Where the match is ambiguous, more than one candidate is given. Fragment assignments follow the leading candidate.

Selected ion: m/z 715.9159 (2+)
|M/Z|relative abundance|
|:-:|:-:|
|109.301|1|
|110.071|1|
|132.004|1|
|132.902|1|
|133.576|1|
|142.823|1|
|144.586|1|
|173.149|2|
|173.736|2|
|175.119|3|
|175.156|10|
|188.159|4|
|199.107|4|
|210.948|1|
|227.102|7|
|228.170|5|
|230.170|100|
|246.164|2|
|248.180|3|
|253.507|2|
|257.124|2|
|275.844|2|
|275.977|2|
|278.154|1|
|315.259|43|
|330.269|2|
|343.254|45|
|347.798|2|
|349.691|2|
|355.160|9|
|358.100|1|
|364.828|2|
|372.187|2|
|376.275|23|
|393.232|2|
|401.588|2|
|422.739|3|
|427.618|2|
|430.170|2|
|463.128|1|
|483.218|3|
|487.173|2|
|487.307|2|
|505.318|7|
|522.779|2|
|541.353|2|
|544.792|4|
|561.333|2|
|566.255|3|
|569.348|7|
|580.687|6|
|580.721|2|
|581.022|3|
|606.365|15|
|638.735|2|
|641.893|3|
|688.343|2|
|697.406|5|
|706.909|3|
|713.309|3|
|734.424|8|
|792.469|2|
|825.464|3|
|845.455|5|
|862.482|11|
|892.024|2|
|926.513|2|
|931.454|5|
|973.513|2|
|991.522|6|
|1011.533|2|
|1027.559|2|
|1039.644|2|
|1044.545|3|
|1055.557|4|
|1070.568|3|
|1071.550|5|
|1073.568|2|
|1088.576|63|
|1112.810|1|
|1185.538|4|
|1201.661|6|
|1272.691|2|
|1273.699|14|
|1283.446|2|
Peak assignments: 376.275 [y1]; 505.318 [y2]; 606.365 [y3]; 734.424 [y4]; 862.482 [y5]; 991.522 [y6]; 1088.576 [y7]; 544.792 [y7++]; 343.254 [b1]; 569.348 [b3]; 697.406 [b4]; 825.464 [b5]; 926.513 [b6]; 1055.557 [b7]; 487.307 [y2-H2O]; 845.455 [y5-NH3]; 422.739 [y5-H2O++]; 973.513 [y6-H2O]; 1070.568 [y7-H2O]; 1071.550 [y7-NH3]; 315.259 [a1]; 541.353 [a3]; 1027.559 [a7]; 706.909 [p-H2O++]; 199.107 [internal PE-CO]; 227.102 [internal PE]; 257.124 [internal QQ]; 355.160 [internal PEQ]; 483.218 [internal PEQQ]; 713.309 [internal PEQQTE]; 230.170 [whole tag]
Call: (+229.16)-LPEQQTEK(+229.16)
Probability: 99%
Modified residues: a TMT 6/10/11-plex tag on the N-terminus and a TMT 6/10/11-plex tag on K8 | Backbone bonds with an ion: 7 of 7 | Source protein: Brefeldin A-inhibited guanine nucleotide-exchange protein 1 (Arfgef1, G3X9K3) | Protein positions: 1437-1444 | Taxon: Mus musculus | Observed mass: 1429.817 Da | Order not fixed by the main ion series: none

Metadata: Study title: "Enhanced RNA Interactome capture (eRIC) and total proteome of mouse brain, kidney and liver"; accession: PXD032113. Species sampled: Mus musculus. Recorded for this sample: strain: C57BL/6J; genotype: wild type. Cleaved with trypsin. Spectrometer: Orbitrap Fusion Lumos.